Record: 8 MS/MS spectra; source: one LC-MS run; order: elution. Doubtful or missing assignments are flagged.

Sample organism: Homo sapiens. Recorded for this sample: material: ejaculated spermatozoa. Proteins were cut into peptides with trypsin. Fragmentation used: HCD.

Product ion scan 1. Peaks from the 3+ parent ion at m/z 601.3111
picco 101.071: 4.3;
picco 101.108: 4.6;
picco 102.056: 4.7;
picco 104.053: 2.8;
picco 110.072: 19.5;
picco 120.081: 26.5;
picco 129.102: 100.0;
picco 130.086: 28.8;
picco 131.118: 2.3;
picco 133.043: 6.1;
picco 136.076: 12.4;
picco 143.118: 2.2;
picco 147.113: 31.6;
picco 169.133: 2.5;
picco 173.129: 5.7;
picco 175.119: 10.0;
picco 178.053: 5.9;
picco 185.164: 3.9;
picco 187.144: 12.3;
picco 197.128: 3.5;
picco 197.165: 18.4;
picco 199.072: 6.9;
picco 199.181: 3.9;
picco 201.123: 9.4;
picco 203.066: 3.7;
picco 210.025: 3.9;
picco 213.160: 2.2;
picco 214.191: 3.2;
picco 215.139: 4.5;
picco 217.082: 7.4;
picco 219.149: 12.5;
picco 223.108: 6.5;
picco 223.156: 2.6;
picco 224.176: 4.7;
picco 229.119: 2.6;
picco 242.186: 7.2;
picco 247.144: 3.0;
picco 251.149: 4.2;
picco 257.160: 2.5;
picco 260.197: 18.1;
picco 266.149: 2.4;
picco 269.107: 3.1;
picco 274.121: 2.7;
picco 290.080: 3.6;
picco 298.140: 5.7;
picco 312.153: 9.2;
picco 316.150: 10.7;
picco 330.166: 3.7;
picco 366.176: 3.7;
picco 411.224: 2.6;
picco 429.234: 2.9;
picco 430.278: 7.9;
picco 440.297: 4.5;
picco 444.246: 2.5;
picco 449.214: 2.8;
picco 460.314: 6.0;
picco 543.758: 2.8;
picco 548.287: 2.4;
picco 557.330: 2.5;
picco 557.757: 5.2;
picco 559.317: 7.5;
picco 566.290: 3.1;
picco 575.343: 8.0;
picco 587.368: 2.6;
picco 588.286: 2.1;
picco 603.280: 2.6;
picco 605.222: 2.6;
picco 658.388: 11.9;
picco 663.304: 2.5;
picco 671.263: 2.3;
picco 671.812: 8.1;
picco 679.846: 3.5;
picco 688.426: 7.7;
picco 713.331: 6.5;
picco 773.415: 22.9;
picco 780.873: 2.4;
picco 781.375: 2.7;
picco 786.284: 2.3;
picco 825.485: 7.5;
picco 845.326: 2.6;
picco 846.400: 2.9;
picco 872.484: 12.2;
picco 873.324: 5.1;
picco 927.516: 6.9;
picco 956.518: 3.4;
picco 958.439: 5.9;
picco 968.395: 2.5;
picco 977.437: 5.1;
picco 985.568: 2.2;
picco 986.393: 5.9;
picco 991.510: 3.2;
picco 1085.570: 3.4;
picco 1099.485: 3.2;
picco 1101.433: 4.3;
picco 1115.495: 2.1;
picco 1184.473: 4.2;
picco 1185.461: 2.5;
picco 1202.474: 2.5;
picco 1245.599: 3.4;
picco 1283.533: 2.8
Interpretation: KISDLC(+57.02)EMHIDTVLK (high)
Annotated peaks:
y1: 147.113
y2: 260.197
y4: 460.314
y5: 575.343
y6: 688.426
y7: 825.485
y8: 956.518
y9: 1085.570
y10: 1245.599
y11^2: 679.846
y13^2: 780.873
b2: 242.186
b4: 444.246
b5: 557.330
b7: 846.400
b8: 977.437
b9^2: 557.757
b11^2: 671.812
y1-H2O: 129.102
y1-NH3: 130.086
b2-H2O: 224.176
b11-NH3^2: 663.304
b12-H2O^2: 713.331
a1: 101.108
a2: 214.191
internal ISD-H2O: 298.140
internal IDT-H2O: 312.153
internal ISD: 316.150
internal IDT: 330.166
internal HID: 366.176
internal ISDL: 429.234
Imm-E: 102.056
Imm-M: 104.053
Imm-H: 110.072
Imm-C(cam): 133.043
y13^2 iso1: 781.375

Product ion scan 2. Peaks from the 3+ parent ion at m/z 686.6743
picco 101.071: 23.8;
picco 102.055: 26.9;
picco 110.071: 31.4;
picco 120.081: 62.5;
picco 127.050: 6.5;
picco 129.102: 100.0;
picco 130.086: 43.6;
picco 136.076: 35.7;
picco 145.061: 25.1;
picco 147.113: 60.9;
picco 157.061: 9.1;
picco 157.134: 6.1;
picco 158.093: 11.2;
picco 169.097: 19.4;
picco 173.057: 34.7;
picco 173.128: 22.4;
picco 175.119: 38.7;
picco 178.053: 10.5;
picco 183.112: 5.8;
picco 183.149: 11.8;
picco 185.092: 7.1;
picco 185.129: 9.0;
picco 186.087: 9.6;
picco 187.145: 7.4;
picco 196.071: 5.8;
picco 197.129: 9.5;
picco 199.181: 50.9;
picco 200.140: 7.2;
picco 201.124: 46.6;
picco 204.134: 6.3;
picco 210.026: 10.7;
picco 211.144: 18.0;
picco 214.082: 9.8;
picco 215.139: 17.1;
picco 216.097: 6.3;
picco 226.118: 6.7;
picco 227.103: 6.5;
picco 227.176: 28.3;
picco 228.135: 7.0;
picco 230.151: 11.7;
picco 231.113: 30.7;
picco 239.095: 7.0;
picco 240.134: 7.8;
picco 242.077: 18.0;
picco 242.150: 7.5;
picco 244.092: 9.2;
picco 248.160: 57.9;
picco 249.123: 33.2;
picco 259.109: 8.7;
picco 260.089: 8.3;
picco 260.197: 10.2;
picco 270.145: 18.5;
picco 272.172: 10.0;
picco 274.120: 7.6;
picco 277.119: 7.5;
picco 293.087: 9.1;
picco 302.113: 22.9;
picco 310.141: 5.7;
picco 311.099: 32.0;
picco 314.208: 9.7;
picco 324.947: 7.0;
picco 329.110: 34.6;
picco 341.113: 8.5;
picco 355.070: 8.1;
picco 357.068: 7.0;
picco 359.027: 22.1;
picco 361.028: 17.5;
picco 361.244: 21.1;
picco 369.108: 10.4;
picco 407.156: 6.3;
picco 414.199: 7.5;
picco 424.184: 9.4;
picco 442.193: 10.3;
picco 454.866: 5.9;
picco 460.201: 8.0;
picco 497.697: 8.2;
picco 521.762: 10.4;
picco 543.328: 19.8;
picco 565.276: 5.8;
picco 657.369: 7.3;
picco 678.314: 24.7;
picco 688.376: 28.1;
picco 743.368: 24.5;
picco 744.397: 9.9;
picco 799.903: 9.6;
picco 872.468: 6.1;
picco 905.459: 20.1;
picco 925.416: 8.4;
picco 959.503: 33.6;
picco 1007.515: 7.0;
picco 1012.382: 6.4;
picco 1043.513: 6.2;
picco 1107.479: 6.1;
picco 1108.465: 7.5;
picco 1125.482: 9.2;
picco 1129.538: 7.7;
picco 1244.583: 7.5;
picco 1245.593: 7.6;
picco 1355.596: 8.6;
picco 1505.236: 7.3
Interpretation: N(+0.98)GSSILIQDSHDDNSLLTK (high)
Annotated peaks:
y1: 147.113
y2: 248.160
y3: 361.244
y8: 905.459
y9^2: 521.762
y10: 1129.538
y10^2: 565.276
y11: 1244.583
y13^2: 743.368
y14^2: 799.903
b2: 173.057
b3: 260.089
b5: 460.201
y1-H2O: 129.102
y1-NH3: 130.086
y2-H2O: 230.151
y12-NH3: 1355.596
y12-NH3^2: 678.314
b3-H2O: 242.077
b4-H2O: 329.110
b5-H2O: 442.193
a2: 145.061
internal SIL: 314.208
Imm-Q: 101.071
Imm-H: 110.071
y11 iso1: 1245.593

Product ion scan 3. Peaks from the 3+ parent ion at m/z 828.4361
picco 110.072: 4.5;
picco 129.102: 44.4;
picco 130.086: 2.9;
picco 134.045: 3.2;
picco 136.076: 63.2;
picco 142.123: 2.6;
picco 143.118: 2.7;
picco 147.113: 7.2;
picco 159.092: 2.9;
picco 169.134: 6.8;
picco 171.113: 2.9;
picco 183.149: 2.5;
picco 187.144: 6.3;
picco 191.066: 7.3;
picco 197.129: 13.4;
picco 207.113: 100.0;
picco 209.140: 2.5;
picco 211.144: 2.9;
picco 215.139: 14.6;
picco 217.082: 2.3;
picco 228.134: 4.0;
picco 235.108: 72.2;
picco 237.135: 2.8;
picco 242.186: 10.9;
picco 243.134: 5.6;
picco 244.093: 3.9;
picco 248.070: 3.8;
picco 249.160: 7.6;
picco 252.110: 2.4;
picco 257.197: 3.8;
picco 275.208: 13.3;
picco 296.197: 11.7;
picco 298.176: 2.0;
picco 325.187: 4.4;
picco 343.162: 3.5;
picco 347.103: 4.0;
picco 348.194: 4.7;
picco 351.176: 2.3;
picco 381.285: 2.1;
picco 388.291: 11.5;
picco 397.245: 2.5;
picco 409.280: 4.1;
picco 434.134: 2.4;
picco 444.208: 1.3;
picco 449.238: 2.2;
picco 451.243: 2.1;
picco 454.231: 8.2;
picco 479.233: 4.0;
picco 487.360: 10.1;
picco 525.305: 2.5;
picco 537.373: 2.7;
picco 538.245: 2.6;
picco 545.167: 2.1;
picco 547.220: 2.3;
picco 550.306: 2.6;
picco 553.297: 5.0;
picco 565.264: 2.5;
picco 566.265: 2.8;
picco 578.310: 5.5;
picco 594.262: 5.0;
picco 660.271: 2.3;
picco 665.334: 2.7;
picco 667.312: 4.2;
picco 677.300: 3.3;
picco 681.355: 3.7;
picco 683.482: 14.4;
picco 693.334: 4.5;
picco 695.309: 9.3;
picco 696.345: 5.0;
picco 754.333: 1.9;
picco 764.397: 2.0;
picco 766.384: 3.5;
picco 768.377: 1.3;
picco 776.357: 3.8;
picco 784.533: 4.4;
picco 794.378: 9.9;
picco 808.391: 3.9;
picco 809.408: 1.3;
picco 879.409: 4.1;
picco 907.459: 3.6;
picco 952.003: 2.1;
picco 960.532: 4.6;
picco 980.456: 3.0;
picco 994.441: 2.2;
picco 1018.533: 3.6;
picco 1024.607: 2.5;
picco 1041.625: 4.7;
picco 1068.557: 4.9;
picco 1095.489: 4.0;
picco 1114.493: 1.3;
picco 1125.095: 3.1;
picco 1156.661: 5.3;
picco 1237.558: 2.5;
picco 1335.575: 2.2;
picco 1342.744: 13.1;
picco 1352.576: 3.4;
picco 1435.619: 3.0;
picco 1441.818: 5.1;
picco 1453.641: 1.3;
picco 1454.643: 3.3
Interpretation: AYITDGGLNHVWDQETPVVLKK (high)
Annotated peaks:
y1: 147.113
y2: 275.208
y3: 388.291
y4: 487.360
y6: 683.482
y7: 784.533
y9: 1041.625
y10: 1156.661
y11: 1342.744
y12: 1441.818
y17^2: 960.532
y19^2: 1068.557
y20^2: 1125.095
b2: 235.108
b3: 348.194
b4: 449.238
y1-H2O: 129.102
y1-NH3: 130.086
y2-H2O: 257.197
y9-NH3: 1024.607
y17-NH3^2: 952.003
a2: 207.113
internal GL-CO: 143.118
internal PV-CO: 169.134
internal GL: 171.113
internal IT-CO: 187.144
internal PV: 197.129
internal HV-CO: 209.140
internal IT: 215.139
internal TD: 217.082
internal LN: 228.134
internal HV: 237.135
internal LK: 242.186
internal DQ: 244.093
internal NH: 252.110
internal PVV: 296.197
internal TPV: 298.176
internal DGGL: 343.162
internal NHV: 351.176
internal TPVV: 397.245
internal PVVL: 409.280
internal PVVLK: 537.373
internal HVWD: 538.245
Imm-H: 110.072
Imm-Y: 136.076
Imm-W: 159.092

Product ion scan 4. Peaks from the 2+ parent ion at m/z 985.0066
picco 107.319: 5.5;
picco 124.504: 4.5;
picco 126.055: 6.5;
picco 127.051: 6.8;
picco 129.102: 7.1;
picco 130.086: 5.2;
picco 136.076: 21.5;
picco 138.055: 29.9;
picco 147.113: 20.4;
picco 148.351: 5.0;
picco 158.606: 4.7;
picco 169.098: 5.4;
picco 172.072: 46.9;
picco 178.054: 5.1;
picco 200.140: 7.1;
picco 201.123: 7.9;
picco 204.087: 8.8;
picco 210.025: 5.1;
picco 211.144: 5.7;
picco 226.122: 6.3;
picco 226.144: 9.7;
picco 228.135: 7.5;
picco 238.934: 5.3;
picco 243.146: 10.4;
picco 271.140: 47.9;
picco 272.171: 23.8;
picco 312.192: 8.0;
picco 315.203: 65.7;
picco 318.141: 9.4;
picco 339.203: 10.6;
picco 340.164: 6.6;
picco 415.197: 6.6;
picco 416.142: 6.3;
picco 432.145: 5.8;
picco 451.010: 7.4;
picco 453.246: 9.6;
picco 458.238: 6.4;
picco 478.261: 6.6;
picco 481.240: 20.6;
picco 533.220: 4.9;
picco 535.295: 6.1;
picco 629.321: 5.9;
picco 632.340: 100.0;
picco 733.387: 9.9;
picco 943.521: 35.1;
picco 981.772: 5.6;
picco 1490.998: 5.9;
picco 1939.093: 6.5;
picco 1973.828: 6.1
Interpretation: GNVLNLN(+0.98)GAGDPLTPGYPAK (medium); or GNVLN(+0.98)LNGAGDPLTPGYPAK (very low)
Same sequence; the site is what is uncertain.
Annotated peaks for the first candidate:
y1: 147.113
y3: 315.203
y4: 478.261
y5: 535.295
y6: 632.340
y7: 733.387
y9: 943.521
b2: 172.072
b3: 271.140
y1-H2O: 129.102
y1-NH3: 130.086
y2-H2O: 200.140
y2-NH3: 201.123
b5-NH3: 481.240
a3: 243.146
internal PA: 169.098
internal PL: 211.144
internal LN: 228.135
internal PLT: 312.192
internal PGYP: 415.197
Imm-Y: 136.076

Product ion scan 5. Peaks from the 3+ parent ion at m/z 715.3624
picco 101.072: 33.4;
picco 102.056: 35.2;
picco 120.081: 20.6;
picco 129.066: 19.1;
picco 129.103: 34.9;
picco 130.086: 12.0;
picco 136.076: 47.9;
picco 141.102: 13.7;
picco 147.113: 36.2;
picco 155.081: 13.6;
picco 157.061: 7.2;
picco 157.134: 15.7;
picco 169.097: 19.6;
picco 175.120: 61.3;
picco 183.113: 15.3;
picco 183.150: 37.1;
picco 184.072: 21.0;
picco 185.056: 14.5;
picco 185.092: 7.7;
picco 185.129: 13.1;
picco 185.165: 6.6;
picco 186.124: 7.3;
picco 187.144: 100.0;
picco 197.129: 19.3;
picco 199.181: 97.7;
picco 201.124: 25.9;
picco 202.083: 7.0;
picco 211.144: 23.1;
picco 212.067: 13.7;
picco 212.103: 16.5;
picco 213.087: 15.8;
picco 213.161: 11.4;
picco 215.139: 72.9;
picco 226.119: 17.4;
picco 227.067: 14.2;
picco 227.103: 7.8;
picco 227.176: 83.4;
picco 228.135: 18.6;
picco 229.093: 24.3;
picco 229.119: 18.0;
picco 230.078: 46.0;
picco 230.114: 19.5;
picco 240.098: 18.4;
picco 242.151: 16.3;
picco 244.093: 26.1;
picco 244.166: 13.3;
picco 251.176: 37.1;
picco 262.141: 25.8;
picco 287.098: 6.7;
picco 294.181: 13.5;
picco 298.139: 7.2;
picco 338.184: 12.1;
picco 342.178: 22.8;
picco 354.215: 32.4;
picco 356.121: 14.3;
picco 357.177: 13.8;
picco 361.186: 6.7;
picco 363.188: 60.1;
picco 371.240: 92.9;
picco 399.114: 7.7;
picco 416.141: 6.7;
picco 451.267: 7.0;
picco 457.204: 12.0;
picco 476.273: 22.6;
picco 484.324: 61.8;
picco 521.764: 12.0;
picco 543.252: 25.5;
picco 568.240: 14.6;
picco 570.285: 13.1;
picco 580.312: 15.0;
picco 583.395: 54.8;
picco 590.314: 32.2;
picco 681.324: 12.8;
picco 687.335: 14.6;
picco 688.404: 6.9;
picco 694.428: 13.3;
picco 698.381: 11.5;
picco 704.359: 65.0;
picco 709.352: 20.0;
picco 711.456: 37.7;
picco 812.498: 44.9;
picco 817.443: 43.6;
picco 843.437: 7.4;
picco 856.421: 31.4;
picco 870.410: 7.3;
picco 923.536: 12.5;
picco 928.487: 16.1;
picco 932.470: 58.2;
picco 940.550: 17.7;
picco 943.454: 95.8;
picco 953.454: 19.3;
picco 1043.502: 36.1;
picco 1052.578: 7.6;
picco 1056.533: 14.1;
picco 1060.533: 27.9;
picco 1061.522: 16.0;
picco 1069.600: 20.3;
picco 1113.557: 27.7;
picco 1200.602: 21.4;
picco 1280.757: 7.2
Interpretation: ILVDNGEETLQDINNLTDK (high)
Annotated peaks:
y1: 147.113
y2: 262.141
y3: 363.188
y4: 476.273
y5: 590.314
y6: 704.359
y7: 817.443
y8: 932.470
y9: 1060.533
b2: 227.176
y1-H2O: 129.103
y1-NH3: 130.086
y6-NH3: 687.335
y9-NH3: 1043.502
y9-H2O^2: 521.764
b9-H2O: 953.454
a2: 199.181
internal DNG: 287.098
internal INN: 342.178
internal LQD: 357.177
internal DNGE: 416.141
internal DINN: 457.204
Imm-Q: 101.072
Imm-E: 102.056

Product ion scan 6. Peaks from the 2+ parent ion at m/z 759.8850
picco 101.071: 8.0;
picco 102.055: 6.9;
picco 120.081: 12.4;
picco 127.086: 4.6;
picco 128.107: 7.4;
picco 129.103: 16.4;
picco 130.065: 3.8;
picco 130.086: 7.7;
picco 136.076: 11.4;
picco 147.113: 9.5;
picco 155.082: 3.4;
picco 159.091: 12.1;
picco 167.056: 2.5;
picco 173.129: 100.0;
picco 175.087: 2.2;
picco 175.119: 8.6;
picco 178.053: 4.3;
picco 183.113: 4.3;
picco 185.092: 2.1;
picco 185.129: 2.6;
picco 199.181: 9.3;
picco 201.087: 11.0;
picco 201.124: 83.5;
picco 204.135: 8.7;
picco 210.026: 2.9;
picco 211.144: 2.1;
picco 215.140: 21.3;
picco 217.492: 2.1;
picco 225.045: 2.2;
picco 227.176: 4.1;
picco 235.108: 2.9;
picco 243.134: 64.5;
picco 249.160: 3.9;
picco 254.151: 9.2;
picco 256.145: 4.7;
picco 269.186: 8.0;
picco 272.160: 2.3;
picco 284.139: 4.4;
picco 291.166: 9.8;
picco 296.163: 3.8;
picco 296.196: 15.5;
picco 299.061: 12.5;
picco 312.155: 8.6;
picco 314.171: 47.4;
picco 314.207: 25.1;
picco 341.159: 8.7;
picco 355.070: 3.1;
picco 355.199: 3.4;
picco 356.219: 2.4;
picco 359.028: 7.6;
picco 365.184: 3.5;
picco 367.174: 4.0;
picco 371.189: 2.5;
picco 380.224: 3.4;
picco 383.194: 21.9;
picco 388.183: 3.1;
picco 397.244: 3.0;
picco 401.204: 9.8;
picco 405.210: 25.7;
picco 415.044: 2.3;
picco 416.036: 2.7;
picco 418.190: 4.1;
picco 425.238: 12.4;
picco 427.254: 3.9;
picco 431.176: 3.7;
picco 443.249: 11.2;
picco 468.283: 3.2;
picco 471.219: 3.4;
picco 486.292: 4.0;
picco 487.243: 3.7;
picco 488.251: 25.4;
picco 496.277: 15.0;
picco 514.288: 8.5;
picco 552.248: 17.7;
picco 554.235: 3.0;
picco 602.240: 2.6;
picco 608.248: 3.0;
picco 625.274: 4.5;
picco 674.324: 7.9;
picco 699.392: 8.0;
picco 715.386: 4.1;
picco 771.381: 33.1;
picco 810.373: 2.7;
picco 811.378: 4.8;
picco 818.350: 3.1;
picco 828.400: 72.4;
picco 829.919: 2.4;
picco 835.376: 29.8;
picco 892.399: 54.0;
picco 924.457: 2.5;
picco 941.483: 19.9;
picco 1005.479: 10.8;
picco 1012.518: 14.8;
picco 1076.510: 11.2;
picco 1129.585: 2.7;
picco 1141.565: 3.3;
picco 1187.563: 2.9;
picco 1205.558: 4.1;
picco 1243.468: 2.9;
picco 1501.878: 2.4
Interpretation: SILEALGPWM(+15.99)NSGK (high)
Annotated peaks:
y1: 147.113
y2: 204.135
y3: 291.166
y4: 405.210
y5: 552.248
y7: 835.376
y7^2: 418.190
y8: 892.399
y9: 1005.479
y10: 1076.510
y11: 1205.558
b2: 201.124
b3: 314.207
b4: 443.249
b5: 514.288
y1-H2O: 129.103
y1-NH3: 130.086
y4-NH3: 388.183
y6-CH4SO: 674.324
y7-CH4SO: 771.381
y7-NH3: 818.350
y8-CH4SO: 828.400
y9-CH4SO: 941.483
y10-CH4SO: 1012.518
y11-CH4SO: 1141.565
b2-H2O: 183.113
b3-H2O: 296.196
b4-H2O: 425.238
b5-H2O: 496.277
a2: 173.129
a5: 486.292
internal GP-CO: 127.086
internal GP: 155.082
internal AL: 185.129
internal IL-CO: 199.181
internal EA: 201.087
internal LE-CO: 215.140
internal IL: 227.176
internal LE: 243.134
internal PW-CO: 256.145
internal PW: 284.139
internal LEA-H2O: 296.163
internal LEA: 314.171
internal GPW: 341.159
internal ILE: 356.219
internal ILEA: 427.254
internal PWM(+15.99): 431.176
Imm-E: 102.055
Imm-W: 159.091

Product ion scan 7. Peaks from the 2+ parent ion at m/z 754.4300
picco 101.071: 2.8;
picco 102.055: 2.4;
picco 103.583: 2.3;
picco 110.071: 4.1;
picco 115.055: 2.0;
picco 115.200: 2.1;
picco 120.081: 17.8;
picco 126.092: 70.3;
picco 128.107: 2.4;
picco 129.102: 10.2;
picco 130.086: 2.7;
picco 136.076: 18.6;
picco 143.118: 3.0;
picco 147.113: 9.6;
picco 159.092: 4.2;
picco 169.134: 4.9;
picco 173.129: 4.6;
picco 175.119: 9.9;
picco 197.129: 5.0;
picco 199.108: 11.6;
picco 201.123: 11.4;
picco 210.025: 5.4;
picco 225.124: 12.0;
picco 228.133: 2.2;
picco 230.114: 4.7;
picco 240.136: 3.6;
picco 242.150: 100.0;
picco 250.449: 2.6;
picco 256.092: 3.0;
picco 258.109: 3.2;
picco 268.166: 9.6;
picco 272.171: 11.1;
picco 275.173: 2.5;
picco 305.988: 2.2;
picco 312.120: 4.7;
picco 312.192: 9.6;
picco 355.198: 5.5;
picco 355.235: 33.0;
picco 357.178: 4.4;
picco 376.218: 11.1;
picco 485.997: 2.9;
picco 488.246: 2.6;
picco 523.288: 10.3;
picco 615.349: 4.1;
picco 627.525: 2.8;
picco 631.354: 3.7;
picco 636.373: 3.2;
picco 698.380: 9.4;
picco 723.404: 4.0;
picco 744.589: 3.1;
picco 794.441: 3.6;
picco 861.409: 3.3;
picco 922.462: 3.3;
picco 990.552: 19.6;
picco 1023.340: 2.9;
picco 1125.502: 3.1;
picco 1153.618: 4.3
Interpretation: (+42.01)-AKLYPVASLFTQK (high)
Annotated peaks:
y1: 147.113
y2: 275.173
y3: 376.218
y4: 523.288
y5: 636.373
y6: 723.404
y7: 794.441
y9: 990.552
y10: 1153.618
b2: 242.150
b3: 355.235
b5: 615.349
y1-H2O: 129.102
y1-NH3: 130.086
b2-NH3: 225.124
internal PV-CO: 169.134
internal SL-CO: 173.129
internal PV: 197.129
internal SL: 201.123
internal TQ: 230.114
internal PVA: 268.166
internal PVAS: 355.198
Imm-Q: 101.071
Imm-F: 120.081
Imm-Y: 136.076

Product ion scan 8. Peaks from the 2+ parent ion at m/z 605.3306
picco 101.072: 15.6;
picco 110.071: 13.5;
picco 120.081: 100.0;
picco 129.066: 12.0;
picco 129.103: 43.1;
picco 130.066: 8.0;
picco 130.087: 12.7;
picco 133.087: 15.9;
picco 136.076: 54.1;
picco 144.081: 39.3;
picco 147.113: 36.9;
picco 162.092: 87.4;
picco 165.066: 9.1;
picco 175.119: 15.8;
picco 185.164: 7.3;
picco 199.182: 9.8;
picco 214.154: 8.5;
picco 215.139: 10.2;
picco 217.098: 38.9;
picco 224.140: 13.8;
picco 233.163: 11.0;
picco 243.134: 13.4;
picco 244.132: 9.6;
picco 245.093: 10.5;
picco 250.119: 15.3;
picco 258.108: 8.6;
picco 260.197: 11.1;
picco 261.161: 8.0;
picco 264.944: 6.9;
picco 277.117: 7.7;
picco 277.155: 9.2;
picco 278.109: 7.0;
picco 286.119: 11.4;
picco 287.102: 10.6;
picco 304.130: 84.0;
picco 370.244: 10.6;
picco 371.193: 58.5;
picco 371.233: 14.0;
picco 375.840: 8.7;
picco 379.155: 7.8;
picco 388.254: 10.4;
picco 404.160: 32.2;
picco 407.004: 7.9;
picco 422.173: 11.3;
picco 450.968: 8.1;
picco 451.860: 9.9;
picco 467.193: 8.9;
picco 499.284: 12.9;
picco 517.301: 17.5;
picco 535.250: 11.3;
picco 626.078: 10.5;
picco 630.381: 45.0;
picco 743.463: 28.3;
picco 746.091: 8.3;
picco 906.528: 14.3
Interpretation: (+42.01)-FNYIIEQIK (medium); or (+42.01)-FNYLLEQLK (very low)
These differ only by I and L, which have the same mass.
Annotated peaks for the first candidate:
y1: 147.113
y2: 260.197
y3: 388.254
y4: 517.301
y5: 630.381
y6: 743.463
y7: 906.528
b2: 304.130
b3: 467.193
y1-H2O: 129.103
y1-NH3: 130.087
y3-H2O: 370.244
y3-NH3: 371.233
y4-H2O: 499.284
b2-H2O: 286.119
b2-NH3: 287.102
a1: 162.092
internal IE-CO: 215.139
internal IE: 243.134
internal EQ: 258.108
internal YI: 277.155
internal IEQ: 371.193
Imm-Q: 101.072
Imm-F: 120.081
Imm-Y: 136.076